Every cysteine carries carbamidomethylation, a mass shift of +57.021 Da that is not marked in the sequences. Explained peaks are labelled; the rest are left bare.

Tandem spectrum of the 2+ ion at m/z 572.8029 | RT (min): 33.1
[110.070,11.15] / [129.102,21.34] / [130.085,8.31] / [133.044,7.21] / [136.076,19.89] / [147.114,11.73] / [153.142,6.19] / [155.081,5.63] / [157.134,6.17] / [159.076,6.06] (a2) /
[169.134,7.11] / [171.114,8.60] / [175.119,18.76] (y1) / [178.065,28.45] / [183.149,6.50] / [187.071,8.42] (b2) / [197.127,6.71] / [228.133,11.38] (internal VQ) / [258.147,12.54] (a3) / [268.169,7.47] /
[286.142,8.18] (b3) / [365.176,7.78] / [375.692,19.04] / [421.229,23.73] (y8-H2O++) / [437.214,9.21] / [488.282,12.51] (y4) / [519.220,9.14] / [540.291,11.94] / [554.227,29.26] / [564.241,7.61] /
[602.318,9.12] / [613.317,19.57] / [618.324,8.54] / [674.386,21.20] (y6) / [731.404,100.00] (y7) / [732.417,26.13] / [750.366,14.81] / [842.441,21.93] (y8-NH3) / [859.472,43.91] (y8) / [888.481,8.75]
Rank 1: ADVQGSVEALR, almost certain
PTMs: none | Formula: C47H81N15O18 | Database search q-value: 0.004 | Order taken from the database: A1-D2, S6-V7, E8-L10

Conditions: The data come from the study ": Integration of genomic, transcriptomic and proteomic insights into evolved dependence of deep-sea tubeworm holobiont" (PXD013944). Metaproteomic profiling of the symbiont-bearing trophosome of a methane-seep tubeworm, integrated with symbiont genome and holobiont transcriptome data, to study host-symbiont interdependence. Trophosome tissue from three individuals served as replicates; there are no experimental treatment groups. Conditions of this sample: organism: Paraescarpia echinospica with endosymbiont; material: trophosome; setting: deep-sea cold seep. The peptides come from proteins digested with trypsin. Instrument = LTQ Orbitrap.